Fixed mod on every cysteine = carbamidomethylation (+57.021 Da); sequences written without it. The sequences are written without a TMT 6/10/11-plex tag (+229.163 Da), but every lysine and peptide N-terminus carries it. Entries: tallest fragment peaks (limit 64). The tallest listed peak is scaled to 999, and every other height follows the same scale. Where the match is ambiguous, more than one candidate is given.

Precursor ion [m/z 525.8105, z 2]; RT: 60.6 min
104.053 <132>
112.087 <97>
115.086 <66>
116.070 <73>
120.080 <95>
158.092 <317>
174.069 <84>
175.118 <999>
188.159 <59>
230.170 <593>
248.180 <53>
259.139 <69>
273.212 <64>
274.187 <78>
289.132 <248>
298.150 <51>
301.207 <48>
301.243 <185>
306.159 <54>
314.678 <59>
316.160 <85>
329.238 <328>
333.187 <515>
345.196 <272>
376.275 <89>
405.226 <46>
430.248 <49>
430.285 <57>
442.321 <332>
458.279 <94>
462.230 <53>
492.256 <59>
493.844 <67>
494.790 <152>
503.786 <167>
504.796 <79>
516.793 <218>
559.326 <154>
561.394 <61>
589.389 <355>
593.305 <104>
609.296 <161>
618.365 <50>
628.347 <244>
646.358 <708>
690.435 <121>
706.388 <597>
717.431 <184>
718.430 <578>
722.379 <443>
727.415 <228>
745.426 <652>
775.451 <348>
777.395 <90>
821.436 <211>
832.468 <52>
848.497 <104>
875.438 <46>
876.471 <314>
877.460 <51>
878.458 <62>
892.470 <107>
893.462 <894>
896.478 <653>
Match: VLFEGTR
Confidence: confident
Alternatives: none in contention
Modifications: only the fixed ones; Error: -0.7 ppm; Matched intensity: 42%; Backbone bonds with an ion: 6 of 6; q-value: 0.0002; Protein match: Choline dehydrogenase (CHDH, A0ABI7ZAN6); Location: 295-301; Taxon: Felis catus; Neutral mass: 1049.606 Da; Order not fixed by the main ion series: none
Peak assignments:
immonium R-NH3 112.087
immonium F 120.080
y1-NH3 158.092
y1 175.118
cleaved tag 230.170
y2-NH3 259.139
a1 301.243
y3-NH3 316.160
b1 329.238
y3 333.187
b2 442.321
y4 462.230
a3 561.394
b3 589.389
y5 609.296
a4 690.435
b4 718.430
y6 722.379
b5 775.451
Probably mixed in: DLTSVMR [z=2] - y2 306.159, y3 405.226, b2 458.279, y4 492.256, b3 559.326, y5 593.305, b4 646.358, y6 706.388, b5 745.426, b6 876.471

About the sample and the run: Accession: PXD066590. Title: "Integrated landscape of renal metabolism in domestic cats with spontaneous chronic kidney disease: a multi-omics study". Sample origin: Felis catus. Recorded for this sample: material: kidney cortex. The digesting enzyme was trypsin. The mass spectrometer used for acquisition was Orbitrap Fusion Lumos.